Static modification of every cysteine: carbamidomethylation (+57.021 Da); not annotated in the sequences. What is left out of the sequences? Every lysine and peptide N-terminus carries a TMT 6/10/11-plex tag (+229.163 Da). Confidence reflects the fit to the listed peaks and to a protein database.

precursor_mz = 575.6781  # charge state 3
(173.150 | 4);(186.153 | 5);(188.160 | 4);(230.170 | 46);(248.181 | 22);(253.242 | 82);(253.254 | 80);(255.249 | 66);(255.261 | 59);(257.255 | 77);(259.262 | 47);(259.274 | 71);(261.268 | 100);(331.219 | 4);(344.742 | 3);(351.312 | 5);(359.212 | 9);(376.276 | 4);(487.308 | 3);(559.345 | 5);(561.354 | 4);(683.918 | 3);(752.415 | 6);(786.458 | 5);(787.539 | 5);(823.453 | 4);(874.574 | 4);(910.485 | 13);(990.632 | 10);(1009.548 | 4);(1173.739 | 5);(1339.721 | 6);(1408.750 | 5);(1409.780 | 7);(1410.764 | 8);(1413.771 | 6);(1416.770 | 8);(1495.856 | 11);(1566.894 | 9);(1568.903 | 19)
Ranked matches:
#1 EKVSAKMSSA (probable)
Chemical formula: C66[13C]12H136N15[15N]3O22S
Calculated mass: 1724.0111 Da
Matched intensity: 11%
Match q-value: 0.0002
Protein: ZP domain-containing protein (MGAL_10B092355B, A0A8B6GH00)
Residues the ladder does not order: K6-A10
Peak labels: 230.170 [tag ion] | 331.219 [a1] | 359.212 [b1] | 487.308 [b5++] | 752.415 [y5] | 787.539 [a3] | 823.453 [y6] | 910.485 [y7] | 1009.548 [y8]

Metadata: The sample is from Mytilus galloprovincialis. Recorded for this sample: material: oocytes; multiplexed conditions: seawater control, DMSO 1.5 M, ethylene glycol 1.5 M, each cryoprotectant with flash freezing or monitored slow freezing; fraction: 7. The protease used was trypsin. Data were collected on LTQ Orbitrap Elite.